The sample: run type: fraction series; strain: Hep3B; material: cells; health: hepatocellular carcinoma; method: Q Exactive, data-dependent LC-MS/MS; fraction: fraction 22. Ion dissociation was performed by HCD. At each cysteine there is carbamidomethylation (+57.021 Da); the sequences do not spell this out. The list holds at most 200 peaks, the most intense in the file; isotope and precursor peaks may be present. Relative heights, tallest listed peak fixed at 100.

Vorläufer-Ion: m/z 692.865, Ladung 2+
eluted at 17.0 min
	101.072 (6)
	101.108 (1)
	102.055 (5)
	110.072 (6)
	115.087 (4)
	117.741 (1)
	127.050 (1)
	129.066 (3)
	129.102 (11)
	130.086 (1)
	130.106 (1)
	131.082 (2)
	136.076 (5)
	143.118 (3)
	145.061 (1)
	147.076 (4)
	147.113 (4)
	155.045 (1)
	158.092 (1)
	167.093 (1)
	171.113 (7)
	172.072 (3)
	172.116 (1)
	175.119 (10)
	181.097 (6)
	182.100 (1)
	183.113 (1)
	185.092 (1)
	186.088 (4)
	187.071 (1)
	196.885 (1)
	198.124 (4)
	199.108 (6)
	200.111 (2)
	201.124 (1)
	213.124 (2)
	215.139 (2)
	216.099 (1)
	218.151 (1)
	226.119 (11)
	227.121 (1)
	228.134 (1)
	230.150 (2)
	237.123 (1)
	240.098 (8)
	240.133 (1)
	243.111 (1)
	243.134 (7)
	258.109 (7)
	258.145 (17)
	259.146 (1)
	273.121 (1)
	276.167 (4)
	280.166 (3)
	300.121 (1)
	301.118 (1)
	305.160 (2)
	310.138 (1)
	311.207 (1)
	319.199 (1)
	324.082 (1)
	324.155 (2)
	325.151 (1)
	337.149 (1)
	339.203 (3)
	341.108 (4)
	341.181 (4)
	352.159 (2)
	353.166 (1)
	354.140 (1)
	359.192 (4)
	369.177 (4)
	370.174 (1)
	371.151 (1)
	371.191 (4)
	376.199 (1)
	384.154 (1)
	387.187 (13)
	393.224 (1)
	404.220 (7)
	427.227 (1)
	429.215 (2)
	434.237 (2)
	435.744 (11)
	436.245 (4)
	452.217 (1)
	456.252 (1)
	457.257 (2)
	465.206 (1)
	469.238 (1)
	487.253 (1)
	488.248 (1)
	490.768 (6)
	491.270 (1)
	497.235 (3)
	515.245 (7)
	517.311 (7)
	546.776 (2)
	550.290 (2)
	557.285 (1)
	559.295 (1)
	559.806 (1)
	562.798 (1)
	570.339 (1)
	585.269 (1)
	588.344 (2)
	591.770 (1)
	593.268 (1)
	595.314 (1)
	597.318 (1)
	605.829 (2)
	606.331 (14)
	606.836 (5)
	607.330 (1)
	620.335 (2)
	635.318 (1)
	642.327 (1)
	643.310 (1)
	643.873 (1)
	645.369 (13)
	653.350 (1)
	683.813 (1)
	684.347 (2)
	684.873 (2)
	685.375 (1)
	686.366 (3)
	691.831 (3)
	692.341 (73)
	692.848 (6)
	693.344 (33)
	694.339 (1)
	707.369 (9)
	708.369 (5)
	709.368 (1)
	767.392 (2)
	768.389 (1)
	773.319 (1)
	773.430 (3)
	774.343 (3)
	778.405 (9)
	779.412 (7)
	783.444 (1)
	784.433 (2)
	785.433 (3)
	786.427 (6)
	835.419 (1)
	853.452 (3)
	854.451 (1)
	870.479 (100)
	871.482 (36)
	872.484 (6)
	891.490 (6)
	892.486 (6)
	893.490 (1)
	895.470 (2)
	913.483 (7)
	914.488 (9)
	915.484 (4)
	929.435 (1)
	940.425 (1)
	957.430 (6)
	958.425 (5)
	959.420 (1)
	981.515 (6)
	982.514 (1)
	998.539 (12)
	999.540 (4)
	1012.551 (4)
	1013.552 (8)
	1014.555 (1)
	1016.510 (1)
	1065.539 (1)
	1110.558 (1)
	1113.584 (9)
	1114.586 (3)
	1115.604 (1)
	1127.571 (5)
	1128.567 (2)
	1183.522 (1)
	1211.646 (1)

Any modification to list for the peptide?
No modification to report.

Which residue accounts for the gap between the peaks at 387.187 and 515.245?
Delta = 128.058; match: glutamine (Q) (residue mass 128.059).

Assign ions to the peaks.
175.119 (y1+ +R), 276.167 (y2+ +T), 404.220 (y3+ +Q), 517.311 (y4+ +L), 588.344 (y5+ +A), 645.369 (y6+ +G), 773.430 (y7+ +Q), 870.479 (y8+ +P), 435.744 (y8++), 998.539 (y9+ +Q), 1127.571 (y10+ +E), 145.061 (b2+ +SG), 258.145 (b3+ +L), 387.187 (b4+ +E), 515.245 (b5+ +Q), 158.092 (y1-NH3+), 570.339 (y5-H2O+), 853.452 (y8-NH3+), 427.227 (y8-NH3++), 490.768 (y9-H2O++), 1110.558 (y10-NH3+), 127.050 (b2-H2O+), 240.133 (b3-H2O+), 369.177 (b4-H2O+), 497.235 (b5-H2O+), 230.150 (a3+), 359.192 (a4+), 487.253 (a5+), 684.347 (precursor-NH3++), 129.066 (int GA), 143.118 (int GL-CO), 171.113 (int GL), 186.088 (int QG), 198.124 (int QP-CO), 215.139 (int LE-CO), 226.119 (int QP), 240.098 (int EQ-H2O), 243.134 (int LE), 258.109 (int EQ), 371.191 (int LEQ), 101.072 (imm. Q), 102.055 (imm. E), 172.116 (int GL iso1), 227.121 (int QP iso1), 259.146 (b3+ iso1), 436.245 (y8++ iso1), 491.270 (y9-H2O++ iso1), 854.451 (y8-NH3+ iso1), 871.482 (y8+ iso1), 872.484 (y8+ iso2), 999.540 (y9+ iso1), 1128.567 (y10+ iso1)

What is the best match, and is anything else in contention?
SGLEQPQGALQTR (prob. 0.99)

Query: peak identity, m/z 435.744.
The peak at m/z 435.744 is the ion y8++, which here means the last 8 residues (PQGALQTR), charge 2+.

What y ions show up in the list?
y1, y2, y3, y4, y5, y6, y7, y8, y9 and y10.